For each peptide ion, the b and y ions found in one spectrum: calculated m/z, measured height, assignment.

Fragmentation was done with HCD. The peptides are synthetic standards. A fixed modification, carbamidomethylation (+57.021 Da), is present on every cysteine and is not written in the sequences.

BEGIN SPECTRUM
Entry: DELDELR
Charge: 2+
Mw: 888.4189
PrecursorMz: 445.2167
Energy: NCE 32
m/z (Th) & Intensity & Annotation \\
175.119 & 2400 & y1 \\
245.077 & 6099 & b2 \\
288.203 & 4800 & y2 \\
358.161 & 800 & b3 \\
417.246 & 4500 & y3 \\
532.273 & 8799 & y4 \\
645.357 & 10000 & y5 \\
774.399 & 100 & y6 \\
END SPECTRUM

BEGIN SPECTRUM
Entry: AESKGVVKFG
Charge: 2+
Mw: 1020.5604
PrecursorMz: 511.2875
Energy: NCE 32
m/z (Th) & Intensity & Annotation \\
201.087 & 5200 & b2 \\
223.108 & 10000 & y2 \\
288.119 & 900 & b3 \\
351.203 & 4700 & y3 \\
367.732 & 1400 & y7++ \\
411.248 & 6001 & y8++ \\
450.271 & 1300 & y4 \\
473.235 & 1100 & b5 \\
473.771 & 3899 & b9++ \\
572.304 & 6499 & b6 \\
606.361 & 3899 & y6 \\
671.372 & 6699 & b7 \\
734.456 & 1500 & y7 \\
799.467 & 2400 & b8 \\
821.488 & 3601 & y8 \\
END SPECTRUM

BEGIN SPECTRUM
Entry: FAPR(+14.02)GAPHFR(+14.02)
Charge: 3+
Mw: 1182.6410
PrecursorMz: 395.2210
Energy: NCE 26
m/z (Th) & Intensity & Annotation \\
189.135 & 400 & y1 \\
219.113 & 600 & b2 \\
237.135 & 200 & y3++ \\
285.661 & 700 & y4++ \\
307.674 & 100 & b6++ \\
336.203 & 800 & y2 \\
424.730 & 200 & b8++ \\
473.262 & 800 & y3 \\
483.275 & 10000 & y8++ \\
518.794 & 3799 & y9++ \\
543.304 & 100 & b5 \\
570.315 & 600 & y4 \\
614.341 & 800 & b6 \\
698.373 & 300 & y6 \\
END SPECTRUM

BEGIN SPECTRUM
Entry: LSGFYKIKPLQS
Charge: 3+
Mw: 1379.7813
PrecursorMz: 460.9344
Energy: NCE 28
m/z (Th) & Intensity & Annotation \\
106.050 & 500 & y1 \\
201.123 & 800 & b2 \\
234.108 & 400 & y2 \\
444.245 & 800 & y4 \\
488.795 & 400 & y8++ \\
517.805 & 100 & b9++ \\
562.329 & 300 & y9++ \\
572.340 & 600 & y5 \\
590.840 & 2800 & y10++ \\
634.356 & 10000 & y11++ \\
685.424 & 600 & y6 \\
696.372 & 600 & b6 \\
813.519 & 400 & y7 \\
976.583 & 300 & y8 \\
1034.603 & 200 & b9 \\
END SPECTRUM

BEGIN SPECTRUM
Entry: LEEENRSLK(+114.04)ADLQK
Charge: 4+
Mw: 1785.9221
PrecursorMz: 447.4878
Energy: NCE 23
m/z (Th) & Intensity & Annotation \\
147.113 & 2000 & y1 \\
243.134 & 6401 & b2 \\
275.171 & 800 & y2 \\
287.663 & 100 & y5++ \\
372.177 & 400 & b3 \\
388.255 & 2600 & y3 \\
391.563 & 200 & y9+++ \\
405.211 & 2300 & b9+++ \\
408.732 & 1600 & y6++ \\
428.890 & 1200 & b10+++ \\
429.577 & 800 & y10+++ \\
429.701 & 400 & b7++ \\
465.274 & 300 & y7++ \\
467.232 & 1200 & b11+++ \\
472.592 & 500 & y11+++ \\
486.243 & 1200 & b8++ \\
501.219 & 300 & b4 \\
503.282 & 3301 & y4 \\
504.927 & 500 & b12+++ \\
508.790 & 200 & y8++ \\
515.606 & 4800 & y12+++ \\
547.613 & 700 & b13+++ \\
558.620 & 10000 & y13+++ \\
574.320 & 5200 & y5 \\
586.841 & 500 & y9++ \\
607.312 & 300 & b9++ \\
642.831 & 100 & b10++ \\
643.862 & 1200 & y10++ \\
700.344 & 700 & b11++ \\
708.384 & 1200 & y11++ \\
756.886 & 200 & b12++ \\
772.905 & 300 & y12++ \\
816.457 & 800 & y6 \\
858.395 & 400 & b7 \\
971.479 & 300 & b8 \\
END SPECTRUM

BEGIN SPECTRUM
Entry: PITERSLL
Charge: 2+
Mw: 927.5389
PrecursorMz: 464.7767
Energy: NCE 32
m/z (Th) & Intensity & Annotation \\
132.102 & 700 & y1 \\
211.144 & 1100 & b2 \\
299.171 & 100 & b5++ \\
312.192 & 100 & b3 \\
342.687 & 400 & b6++ \\
488.319 & 500 & y4 \\
617.362 & 600 & y5 \\
684.367 & 200 & b6 \\
718.409 & 10000 & y6 \\
797.452 & 200 & b7 \\
831.493 & 4199 & y7 \\
END SPECTRUM